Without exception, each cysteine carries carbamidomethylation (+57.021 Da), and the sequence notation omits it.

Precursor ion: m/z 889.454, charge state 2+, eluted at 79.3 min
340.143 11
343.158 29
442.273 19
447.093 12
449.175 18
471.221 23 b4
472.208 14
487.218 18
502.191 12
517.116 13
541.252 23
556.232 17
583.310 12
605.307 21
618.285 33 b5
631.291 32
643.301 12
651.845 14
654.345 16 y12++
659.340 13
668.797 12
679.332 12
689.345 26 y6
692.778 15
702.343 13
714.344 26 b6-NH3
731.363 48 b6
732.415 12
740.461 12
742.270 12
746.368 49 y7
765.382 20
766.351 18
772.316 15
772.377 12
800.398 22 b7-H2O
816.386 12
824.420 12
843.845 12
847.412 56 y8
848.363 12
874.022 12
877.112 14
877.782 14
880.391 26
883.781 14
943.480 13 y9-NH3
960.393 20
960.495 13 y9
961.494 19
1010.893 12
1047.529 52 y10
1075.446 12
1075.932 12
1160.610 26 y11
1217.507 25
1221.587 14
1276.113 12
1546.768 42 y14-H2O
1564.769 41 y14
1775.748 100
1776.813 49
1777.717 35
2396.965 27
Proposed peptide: NVQEFLSLTGIENADK
Assignment confidence: almost certain, 98%
Modified residues: none; Elemental formula: C77H124N20O28; Bond coverage: 8 of 15; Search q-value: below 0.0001; Source protein: Transcription termination factor 1 (TTF1, F6QJN7); Protein positions: 429-444; Taxon: Bos taurus; Order taken from the database: N1-V2, Q3-E4, I11-K16

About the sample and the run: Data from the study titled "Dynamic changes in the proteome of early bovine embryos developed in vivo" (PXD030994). Species of origin: Bos taurus. Proteolysis: trypsin. Acquired on timsTOF Pro.